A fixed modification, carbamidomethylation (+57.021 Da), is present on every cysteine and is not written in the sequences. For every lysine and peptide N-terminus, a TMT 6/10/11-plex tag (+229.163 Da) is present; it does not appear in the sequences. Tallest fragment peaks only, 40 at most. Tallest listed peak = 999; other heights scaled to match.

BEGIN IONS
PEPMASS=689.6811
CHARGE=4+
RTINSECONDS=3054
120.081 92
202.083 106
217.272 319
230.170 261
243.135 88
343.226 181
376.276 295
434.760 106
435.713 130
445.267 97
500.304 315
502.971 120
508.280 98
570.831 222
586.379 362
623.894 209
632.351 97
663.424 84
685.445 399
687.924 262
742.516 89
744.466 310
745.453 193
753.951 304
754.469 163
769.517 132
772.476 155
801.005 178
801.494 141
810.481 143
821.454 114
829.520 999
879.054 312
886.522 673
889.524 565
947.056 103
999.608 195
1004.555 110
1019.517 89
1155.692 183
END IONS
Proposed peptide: SVLGVSNLVGILQKPESSLK
Chance of being right: 0.99
PTMs: only the fixed ones; Elemental formula: C116[13C]12H222N27[15N]3O35; Calculated mass: 2754.6828 Da; Error: +4.5 ppm; Share of listed intensity explained: 65%; Cleavages seen: 13 of 19; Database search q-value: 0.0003; Protein: E3 ubiquitin-protein ligase listerin (Ltn1, F1M9Q3); Precursor neutral mass: 2754.695 Da; Order taken from the database: S1-G4, P15-E16, S17-L19
Peak annotations: y11++ = 829.520, b7+ = 886.522, y6+ = 889.524, b5+ = 685.445, b4+ = 586.379, y12++ = 879.054, y9++ = 744.466, y1+ = 376.276, y8++ = 687.924, intact tag = 230.170, y7++ = 623.894, b8+ = 999.608, b10+ = 1155.692, y10++ = 801.005, b6-H2O+ = 754.469, b6+ = 772.476, int SN = 202.083, y6++ = 445.267, y4+ = 663.424

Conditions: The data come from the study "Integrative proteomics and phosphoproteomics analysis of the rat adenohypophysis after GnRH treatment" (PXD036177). Organism: Rattus norvegicus. Sample conditions: material: adenohypophysis; multiplexed conditions: negative control and GnRH (gonadorelin) treated. Enzyme: trypsin. The fragmentation method was HCD, and the measurements were made on Q Exactive HF.